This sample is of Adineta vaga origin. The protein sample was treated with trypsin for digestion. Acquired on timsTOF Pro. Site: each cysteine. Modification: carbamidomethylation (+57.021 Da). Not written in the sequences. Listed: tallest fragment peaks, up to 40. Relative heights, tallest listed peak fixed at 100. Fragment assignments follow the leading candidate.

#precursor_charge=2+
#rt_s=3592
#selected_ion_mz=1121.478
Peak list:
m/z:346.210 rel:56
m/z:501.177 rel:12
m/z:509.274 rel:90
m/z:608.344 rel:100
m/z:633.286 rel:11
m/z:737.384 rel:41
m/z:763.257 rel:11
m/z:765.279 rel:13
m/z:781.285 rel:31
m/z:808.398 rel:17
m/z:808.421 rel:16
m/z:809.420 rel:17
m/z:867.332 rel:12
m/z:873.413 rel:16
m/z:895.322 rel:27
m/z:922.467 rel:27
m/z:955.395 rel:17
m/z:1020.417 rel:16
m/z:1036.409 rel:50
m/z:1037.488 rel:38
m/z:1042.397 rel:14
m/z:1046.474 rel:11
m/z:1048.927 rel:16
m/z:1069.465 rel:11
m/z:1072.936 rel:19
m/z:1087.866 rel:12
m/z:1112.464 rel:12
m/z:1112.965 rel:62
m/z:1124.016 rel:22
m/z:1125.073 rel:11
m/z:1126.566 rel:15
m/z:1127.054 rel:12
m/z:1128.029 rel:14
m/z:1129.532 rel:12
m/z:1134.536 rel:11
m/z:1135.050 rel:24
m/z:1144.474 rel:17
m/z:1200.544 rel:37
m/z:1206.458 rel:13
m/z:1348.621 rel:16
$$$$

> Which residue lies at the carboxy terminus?
Lysine [K].

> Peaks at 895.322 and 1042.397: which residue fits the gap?
The residue mass of phenylalanine (F) is 147.068, which matches the gap of 147.075.

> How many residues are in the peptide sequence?
It has 20 residues.

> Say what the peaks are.
608.344,y6
509.274,y5
1112.965,prec-NH3++
346.210,y4
737.384,y7
1037.488,y10
1200.544,y11
781.285,b7
922.467,y9
895.322,b8
808.421,y8
1042.397,b9
1112.464,prec-H2O++
867.332,a8

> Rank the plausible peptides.
VAYDN(+0.98)GCNFYDNAEVYAAGK
Match confidence: 90%

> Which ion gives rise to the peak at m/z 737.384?
Identity of m/z 737.384: y7 - the last 7 residues (EVYAAGK), charge 1+.

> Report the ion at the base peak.
Peak at m/z 608.344, assigned y6: the last 6 residues (VYAAGK), charge 1+.

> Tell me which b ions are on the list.
b7, b8 and b9.

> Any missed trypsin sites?
No.